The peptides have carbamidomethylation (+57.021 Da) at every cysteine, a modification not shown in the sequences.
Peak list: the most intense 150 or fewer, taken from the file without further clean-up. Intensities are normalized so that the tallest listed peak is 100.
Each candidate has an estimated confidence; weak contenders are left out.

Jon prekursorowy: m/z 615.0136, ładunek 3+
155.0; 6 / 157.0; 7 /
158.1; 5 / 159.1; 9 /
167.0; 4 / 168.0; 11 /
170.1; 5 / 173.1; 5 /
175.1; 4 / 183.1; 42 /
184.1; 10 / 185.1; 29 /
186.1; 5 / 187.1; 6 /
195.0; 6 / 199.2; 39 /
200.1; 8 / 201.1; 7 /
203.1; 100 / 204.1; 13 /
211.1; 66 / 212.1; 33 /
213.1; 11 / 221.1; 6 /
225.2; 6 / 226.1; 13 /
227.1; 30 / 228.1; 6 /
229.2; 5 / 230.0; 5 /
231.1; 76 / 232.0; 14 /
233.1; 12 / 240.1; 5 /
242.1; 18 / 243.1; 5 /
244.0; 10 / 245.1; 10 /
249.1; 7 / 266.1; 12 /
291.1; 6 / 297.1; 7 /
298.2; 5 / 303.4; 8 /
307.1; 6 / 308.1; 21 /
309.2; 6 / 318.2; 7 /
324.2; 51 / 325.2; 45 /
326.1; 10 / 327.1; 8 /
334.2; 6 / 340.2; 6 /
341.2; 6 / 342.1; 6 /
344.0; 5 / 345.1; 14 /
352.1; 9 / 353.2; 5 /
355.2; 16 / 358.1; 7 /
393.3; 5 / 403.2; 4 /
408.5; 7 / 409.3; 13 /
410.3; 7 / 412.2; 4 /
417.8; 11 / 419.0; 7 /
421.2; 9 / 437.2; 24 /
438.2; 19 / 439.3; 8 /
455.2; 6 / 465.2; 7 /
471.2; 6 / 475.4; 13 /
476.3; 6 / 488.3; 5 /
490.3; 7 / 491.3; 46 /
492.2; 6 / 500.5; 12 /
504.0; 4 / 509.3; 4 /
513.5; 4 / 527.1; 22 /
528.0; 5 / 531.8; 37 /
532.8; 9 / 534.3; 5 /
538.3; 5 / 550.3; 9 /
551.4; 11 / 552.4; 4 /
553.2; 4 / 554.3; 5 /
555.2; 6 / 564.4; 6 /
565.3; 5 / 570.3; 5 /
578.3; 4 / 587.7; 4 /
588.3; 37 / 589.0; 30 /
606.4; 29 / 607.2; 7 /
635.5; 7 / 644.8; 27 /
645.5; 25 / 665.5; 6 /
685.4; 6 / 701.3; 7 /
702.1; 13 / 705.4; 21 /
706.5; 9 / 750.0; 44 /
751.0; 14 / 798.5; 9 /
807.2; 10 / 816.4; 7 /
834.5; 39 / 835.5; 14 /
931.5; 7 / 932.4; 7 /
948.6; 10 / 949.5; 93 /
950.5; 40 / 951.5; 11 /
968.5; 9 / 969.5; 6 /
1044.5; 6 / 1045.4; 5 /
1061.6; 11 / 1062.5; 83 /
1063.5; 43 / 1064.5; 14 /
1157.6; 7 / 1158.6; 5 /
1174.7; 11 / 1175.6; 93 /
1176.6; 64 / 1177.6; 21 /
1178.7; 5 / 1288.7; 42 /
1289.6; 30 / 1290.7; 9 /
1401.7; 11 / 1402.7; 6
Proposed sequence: TENPLILIDEVDK(+8)IGR(+10) [99%]
Calculated monoisotopic mass: 1842.0217 Da
Mass error: -1.5 ppm
Bond coverage: 14 of 15
Source protein: Lon protease homolog, mitochondrial (LONP1, P36776)
Position in protein: 582-597
Measured neutral mass: 1842.019 Da
Residues whose order the peaks leave open: T1-E2
Assigned peaks:
- y1 +R(+10), 185.1
- y2 +G, 242.1
- y3 +I, 355.2
- y4 +K(+8), 491.3
- y5 +D, 606.4
- y6 +V, 705.4
- y7 +E, 834.5
- y7++, 417.8
- y8 +D, 949.5
- y8++, 475.4
- y9 +I, 1062.5
- y9++, 531.8
- y10 +L, 1175.6
- y10++, 588.3
- y11 +I, 1288.7
- y11++, 644.8
- y12 +L, 1401.7
- y13++ +P, 750.0
- y13+++, 500.5
- y14++ +N, 807.2
- b2 +TE, 231.1
- b3 +N, 345.1
- b5 +PL, 555.2
- y1-H2O, 167.0
- y1-NH3, 168.0
- y7-H2O, 816.4
- y8-H2O, 931.5
- y10-H2O, 1157.6
- a2, 203.1
- y4 M+1, 492.2
- y5 M+1, 607.2
- y6 M+1, 706.5
- y7 M+1, 835.5
- y8 M+1, 950.5
- y9 M+1, 1063.5
- y10 M+1, 1176.6
- y11 M+1, 1289.6
- y12 M+1, 1402.7

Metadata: Sample species: Homo sapiens. Tandem mass spectra were obtained on Orbitrap Fusion. Fragment masses are of low resolution, good to about 0.5 m/z.